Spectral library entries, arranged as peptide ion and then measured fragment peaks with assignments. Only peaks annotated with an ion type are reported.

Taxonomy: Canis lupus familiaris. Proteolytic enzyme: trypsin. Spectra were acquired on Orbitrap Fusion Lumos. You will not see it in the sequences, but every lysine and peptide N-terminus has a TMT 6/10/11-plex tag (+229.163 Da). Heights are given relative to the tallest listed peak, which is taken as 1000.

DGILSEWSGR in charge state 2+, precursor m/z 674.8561
mz[158.092]=198 y1-NH3
mz[175.119]=287 y1
mz[215.113]=129 y2-NH3
mz[230.170]=540 tag ion
mz[232.140]=108 y2
mz[302.146]=85 y3-NH3
mz[319.172]=121 y3
mz[345.197]=355 b1
mz[402.219]=212 b2
mz[487.308]=343 a3
mz[488.225]=106 y4-NH3
mz[505.252]=534 y4
mz[515.303]=458 b3
mz[628.386]=371 b4
mz[634.295]=83 y5
mz[665.852]=255 p-H2O(2+)
mz[697.409]=202 b5-H2O
mz[715.419]=414 b5
mz[721.328]=291 y6
mz[816.469]=178 a6
mz[826.454]=131 b6-H2O
mz[834.410]=287 y7
mz[844.462]=811 b6
mz[947.495]=101 y8
mz[1002.551]=115 a7
mz[1004.518]=1000 y9
mz[1030.535]=113 b7
mz[1117.572]=91 b8
Estimated confidence: 0.99